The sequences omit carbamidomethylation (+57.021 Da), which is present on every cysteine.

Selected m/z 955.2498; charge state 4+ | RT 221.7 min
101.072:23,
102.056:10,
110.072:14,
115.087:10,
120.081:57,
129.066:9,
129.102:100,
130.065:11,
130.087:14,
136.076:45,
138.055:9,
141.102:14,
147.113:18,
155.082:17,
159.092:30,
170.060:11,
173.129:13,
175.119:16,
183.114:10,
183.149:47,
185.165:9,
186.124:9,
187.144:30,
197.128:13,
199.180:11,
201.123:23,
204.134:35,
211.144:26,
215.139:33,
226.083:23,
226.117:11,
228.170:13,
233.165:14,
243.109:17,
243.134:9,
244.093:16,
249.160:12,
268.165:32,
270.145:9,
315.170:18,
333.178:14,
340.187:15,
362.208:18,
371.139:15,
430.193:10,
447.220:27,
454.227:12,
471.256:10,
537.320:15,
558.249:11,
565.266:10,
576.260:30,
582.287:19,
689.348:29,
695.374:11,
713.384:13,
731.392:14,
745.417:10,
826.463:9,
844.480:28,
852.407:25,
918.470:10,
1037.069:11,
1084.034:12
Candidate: VKTSTVDLPIENQLLWQIDREM[Oxidation]LNLYIENEGK
ID confidence: high, 90%
Molecular formula: C169H273N43O55S
Calculated monoisotopic mass: 3816.9608 Da
Precursor error: +2.4 ppm
Backbone bonds with an ion: 12 of 31
Taxon: Homo sapiens
Residues the ladder does not order: V1-K2, T3-D7, P9-Q13, W16-L25
Assignments: 147.11 -> y1 | 204.13 -> y2 | 333.18 -> y3 | 447.22 -> y4 | 576.26 -> y5 | 689.35 -> y6 | 852.41 -> y7 | 1084.03 -> y17(2+) | 228.17 -> b2 | 731.39 -> b7 | 844.48 -> b8 | 713.38 -> b13(2+) | 826.46 -> b15(2+) | 129.10 -> y1-H2O | 130.09 -> y1-NH3 | 186.12 -> y2-H2O | 315.17 -> y3-H2O | 430.19 -> y4-NH3 | 558.25 -> y5-H2O | 211.14 -> b2-NH3 | 340.19 -> internal PIE | 454.23 -> internal PIEN | 582.29 -> internal PIENQ | 695.37 -> internal PIENQL | 101.07 -> Imm-Q | 102.06 -> Imm-E | 136.08 -> Imm-Y | 159.09 -> Imm-W

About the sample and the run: Derived from Homo sapiens. The sample: strain: HUVEC (primary human umbilical vein endothelial cells); material: endothelial cells; treatment: interleukin 1-beta; extract: cytoplasmic fraction; method: Q Exactive, data-dependent acquisition, label-free. The protease used was trypsin. Tandem mass spectra were obtained by HCD.